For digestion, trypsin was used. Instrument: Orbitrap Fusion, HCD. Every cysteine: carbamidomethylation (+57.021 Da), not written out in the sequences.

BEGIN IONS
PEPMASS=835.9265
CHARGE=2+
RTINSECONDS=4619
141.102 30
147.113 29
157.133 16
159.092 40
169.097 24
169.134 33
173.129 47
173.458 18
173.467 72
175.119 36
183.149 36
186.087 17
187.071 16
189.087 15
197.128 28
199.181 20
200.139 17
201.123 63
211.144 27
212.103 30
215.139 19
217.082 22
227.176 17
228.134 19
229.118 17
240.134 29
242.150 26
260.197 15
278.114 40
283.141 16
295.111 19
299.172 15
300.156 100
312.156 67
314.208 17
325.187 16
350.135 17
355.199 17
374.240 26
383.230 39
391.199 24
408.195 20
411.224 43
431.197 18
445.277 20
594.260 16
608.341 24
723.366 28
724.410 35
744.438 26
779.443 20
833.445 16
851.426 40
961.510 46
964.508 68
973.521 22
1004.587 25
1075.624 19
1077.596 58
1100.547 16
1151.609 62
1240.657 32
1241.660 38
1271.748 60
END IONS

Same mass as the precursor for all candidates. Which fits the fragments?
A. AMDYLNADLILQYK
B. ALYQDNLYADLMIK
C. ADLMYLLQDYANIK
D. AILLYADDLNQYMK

ADLMYLLQDYANIK (C). b and y ion matches: 3 for A, 2 for B, 14 for C and 1 for D.

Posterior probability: 0.99
Matched peaks: 300.156 -> b3, 964.508 -> y8, 1077.596 -> y9, 851.426 -> y7, 1241.660 -> y10+i, 1240.657 -> y10, 147.113 -> y1, 723.366 -> y6, 374.240 -> y3, 608.341 -> y5, 445.277 -> y4, 408.195 -> internal LMY, 431.197 -> b4, 350.135 -> internal DYA, 187.071 -> b2, 594.260 -> b5, 260.197 -> y2, 299.172 -> internal ANI